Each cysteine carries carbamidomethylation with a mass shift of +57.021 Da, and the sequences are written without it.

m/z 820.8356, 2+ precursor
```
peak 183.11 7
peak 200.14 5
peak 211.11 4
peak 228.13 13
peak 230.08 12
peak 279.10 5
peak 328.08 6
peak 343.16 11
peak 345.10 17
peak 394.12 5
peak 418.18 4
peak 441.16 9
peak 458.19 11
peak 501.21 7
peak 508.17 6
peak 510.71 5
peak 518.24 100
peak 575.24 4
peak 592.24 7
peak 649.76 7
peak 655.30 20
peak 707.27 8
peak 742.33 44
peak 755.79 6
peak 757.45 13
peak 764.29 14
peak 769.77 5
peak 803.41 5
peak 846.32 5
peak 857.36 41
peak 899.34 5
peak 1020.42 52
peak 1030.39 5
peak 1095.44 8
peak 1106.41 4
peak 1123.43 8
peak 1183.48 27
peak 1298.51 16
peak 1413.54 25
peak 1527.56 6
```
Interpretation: LNDDYYDSHPMDR
Est. probability: 99%
Molecular formula: C69H97N19O26S | Monoisotopic mass: 1639.6573 Da | Share of listed intensity explained: 89% | Bond coverage: 9 of 12 | Species: Chaetomium thermophilum | Precursor neutral mass: 1639.657 Da
Assigned peaks: a(2) 200.14, b(2)-NH3 211.11, b(2) 228.13, int ND 230.08, int DY 279.10, b(3) 343.16, int NDD 345.10, int DDY 394.12, b(4)-NH3 441.16, b(4) 458.19, y(4)-NH3 501.21, int NDDY 508.17, y(8)^2+ 510.71, y(4) 518.24, y(9)^2+ 592.24, y(10)^2+ 649.76, y(5) 655.30, y(11)^2+ 707.27, y(6) 742.33, y(12)-NH3^2+ 755.79, y(12)^2+ 764.29, y(7) 857.36, b(7) 899.34, y(8) 1020.42, a(9) 1095.44, b(9)-NH3 1106.41, b(9) 1123.43, y(9) 1183.48, y(10) 1298.51, y(11) 1413.54

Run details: Material from Thermochaetoides thermophila was analysed. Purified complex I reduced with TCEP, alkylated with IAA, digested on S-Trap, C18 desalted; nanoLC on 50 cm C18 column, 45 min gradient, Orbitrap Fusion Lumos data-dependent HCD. Recorded for this sample: material: purified mitochondrial complex I. Protease used: trypsin. MS instrument: Orbitrap Fusion Lumos | fragmentation: HCD.